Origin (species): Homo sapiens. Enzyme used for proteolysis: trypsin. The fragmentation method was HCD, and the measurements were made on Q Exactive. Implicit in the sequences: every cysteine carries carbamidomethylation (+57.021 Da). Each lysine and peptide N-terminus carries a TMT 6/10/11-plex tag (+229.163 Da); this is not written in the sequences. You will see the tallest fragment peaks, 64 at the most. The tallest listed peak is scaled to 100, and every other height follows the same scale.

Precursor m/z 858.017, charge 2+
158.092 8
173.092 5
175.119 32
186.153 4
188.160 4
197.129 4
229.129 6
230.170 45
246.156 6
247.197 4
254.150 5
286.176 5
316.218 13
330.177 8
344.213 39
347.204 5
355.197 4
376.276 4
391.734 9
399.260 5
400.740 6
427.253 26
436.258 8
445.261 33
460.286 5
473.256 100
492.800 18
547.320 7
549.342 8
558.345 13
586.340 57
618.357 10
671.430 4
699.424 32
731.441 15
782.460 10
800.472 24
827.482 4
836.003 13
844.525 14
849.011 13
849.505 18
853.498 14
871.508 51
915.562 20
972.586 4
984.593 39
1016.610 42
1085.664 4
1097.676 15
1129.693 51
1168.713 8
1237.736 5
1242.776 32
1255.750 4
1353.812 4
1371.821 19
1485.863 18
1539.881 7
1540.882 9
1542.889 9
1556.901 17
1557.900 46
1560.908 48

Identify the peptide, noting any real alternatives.
NEILTAILASLTAR
Reliability: high, 99%

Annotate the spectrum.
y1 175.119, y2 246.156, y3 347.204, y4 460.286, y5 547.320, y6 618.357, y7 731.441, y8 844.525, y9 915.562, y10 1016.610, y11 1129.693, y12 1242.776, y13 1371.821, b1 344.213, b2 473.256, b3 586.340, b4 699.424, b5 800.472, b6 871.508, b7 984.593, b8 1097.676, b9 1168.713, b10 1255.750, y1-NH3 158.092, y2-NH3 229.129, y3-NH3 330.177, y13-H2O 1353.812, b5-H2O 782.460, b6-H2O 853.498, b10-H2O 1237.736, a1 316.218, a2 445.261, a3 558.345, a4 671.430, precursor-H2O^2 849.011, precursor-NH3^2 849.505, internal TA 173.092, internal LTA 286.176, internal ILTA 399.260, cleaved tag 230.170

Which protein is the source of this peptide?
Alpha-ketoglutarate-dependent dioxygenase FTO (FTO, Q9C0B1), residues 432 to 445.

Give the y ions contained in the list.
y1, y2, y3, y4, y5, y6, y7, y8, y9, y10, y11, y12 and y13.

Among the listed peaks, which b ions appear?
b1, b2, b3, b4, b5, b6, b7, b8, b9 and b10.